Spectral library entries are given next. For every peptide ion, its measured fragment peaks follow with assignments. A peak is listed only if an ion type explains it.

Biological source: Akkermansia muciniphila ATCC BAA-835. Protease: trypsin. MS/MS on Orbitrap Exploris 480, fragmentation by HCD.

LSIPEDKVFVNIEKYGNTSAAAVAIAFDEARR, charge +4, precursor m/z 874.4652
120.081,0.10[imm(F)] 136.076,0.09[imm(Y)] 173.128,0.06[a2]
175.119,0.06[y1] 201.124,0.14[b2] 227.103,0.05[int(PE)]
266.153,0.05[y4++] 296.197,0.14[b3-H2O] 342.130,0.06[int(PED)]
470.225,0.07[int(PEDK)] 569.293,0.06[int(PEDKV)] 671.017,0.07[y19+++]
724.386,0.06[y14++] 765.909,0.07[y15-H2O++] 774.907,0.06[y15++]
796.165,0.32[y29++++] 796.416,0.76[y29++++ isotope] 796.666,0.67[y29++++ 2nd isotope]
824.437,0.06[y30++++] 824.687,0.12[y30++++ isotope] 824.937,0.12[y30++++ 2nd isotope]
831.933,0.08[y16++] 860.445,0.30[y17++] 870.211,0.06[p-NH3++++]
870.464,0.06[p-NH3++++ isotope] 871.794,0.05[y24+++] 904.806,0.05[y25+++]
941.976,0.36[y18++] 947.506,0.05[y26+++] 985.861,0.05[y27+++]
1006.021,0.14[y19++] 1055.544,0.07[b30+++] 1061.224,0.43[y29+++]
1061.553,1.00[y29+++ isotope] 1070.546,0.13[y20++] 1307.203,0.06[b25-H2O++]
1307.679,0.08[b25-NH3++]
Estimated probability: 0.99

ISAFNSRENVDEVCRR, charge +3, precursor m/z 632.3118
112.087,0.11[imm(R-NH3)] 120.081,0.13[imm(F)] 173.128,0.34[a2]
175.119,0.72[y1] 183.113,0.20[b2-H2O] 201.123,0.32[b2]
214.118,0.23[int(NV)] 254.149,0.23[b3-H2O] 267.152,0.18[y4++]
331.673,1.00[y5++] 495.742,0.08[y8++] 565.608,0.20[y14+++]
594.617,0.42[y15+++] 626.308,0.32[p-H2O+++] 626.638,0.64[p-NH3+++]
662.340,0.15[y5] 673.321,0.08[y11-NH3++] 730.341,0.22[y12-NH3++]
738.852,0.18[y12++] 777.372,0.08[y6] 803.873,0.24[y13-NH3++]
804.375,0.29[y13-NH3++ isotope] 812.385,0.23[y13++] 838.904,0.14[y14-H2O++]
839.394,0.44[y14-NH3++] 847.906,0.46[y14++] 860.910,0.14[b15++]
882.420,0.26[y15-H2O++] 882.912,0.98[y15-NH3++] 891.423,0.93[y15++]
1233.586,0.31[b11]
Estimated probability: 0.99

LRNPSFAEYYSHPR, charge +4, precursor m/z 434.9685
102.055,0.08[imm(E)] 110.071,0.08[imm(H)] 120.081,1.00[imm(F)]
136.076,0.49[imm(Y)] 173.092,0.15[int(AE-CO)] 175.119,0.07[y1]
191.118,0.19[int(FA-CO)] 201.087,0.19[int(AE)] 205.119,0.04[y3++]
219.113,0.20[int(FA)] 248.636,0.04[y4++] 255.146,0.04[y2-NH3]
270.192,0.08[b2] 272.172,0.45[y2] 275.658,0.13[b5-H2O++]
284.664,0.07[b5++] 330.166,0.12[y5++] 348.154,0.11[int(FAE)]
356.243,0.06[a3] 364.150,0.08[int(AEY)] 384.235,0.78[b3]
409.230,0.20[y3] 411.698,0.25[y6++] 430.462,0.04[p-H2O++++]
467.213,0.28[y7-H2O++] 476.219,0.11[y7++] 496.263,0.62[y4]
511.737,0.22[y8++] 540.328,0.08[a5] 550.309,0.26[b5-H2O]
568.321,0.33[b5] 585.272,0.12[y9++] 659.325,0.71[y5]
687.395,0.07[a6] 715.388,0.11[b6] 822.390,0.49[y6]
933.424,0.05[y7-H2O] 951.433,0.25[y7] 1022.468,0.11[y8]
Estimated probability: 0.99

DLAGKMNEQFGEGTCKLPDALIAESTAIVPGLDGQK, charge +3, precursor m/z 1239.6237
129.102,0.12[y1-H2O] 147.113,0.04[y1] 186.124,0.05[int(GK)]
201.124,0.05[a2] 229.119,0.05[b2] 284.125,0.04[int(PDA)]
332.193,0.13[y3] 383.192,0.04[int(PGLD)] 447.221,0.06[y4]
485.270,0.04[b5] 510.296,0.06[int(PDALI)] 568.271,0.03[int(PGLDGQ)]
616.313,0.08[b6] 696.366,0.05[y7-H2O] 714.378,1.00[y7]
730.356,0.04[b7] 813.447,0.31[y8] 859.394,0.08[b8]
911.927,0.14[b17++] 926.533,0.15[y9] 960.458,0.03[b18++]
987.451,0.06[b9] 997.573,0.14[y10] 1017.970,0.08[b19++]
1053.494,0.05[b20++] 1098.618,0.12[y11] 1110.035,0.08[b21++]
1134.515,0.07[b10] 1166.582,0.11[b22++] 1185.647,0.18[y12]
1233.626,0.06[p-H2O+++] 1266.607,0.06[b24++] 1314.692,0.14[y13]
1320.585,0.07[b12] 1365.691,0.04[y27++] 1385.729,0.21[y14]
1387.181,0.04[b27-H2O++] 1396.179,0.05[b27++] 1396.672,0.10[b27++ isotope]
1452.719,0.08[b28++] 1498.802,0.07[y15] 1502.245,0.07[b29++]
1502.749,0.14[b29++ isotope] 1895.038,0.04[y19]
Estimated probability: 0.99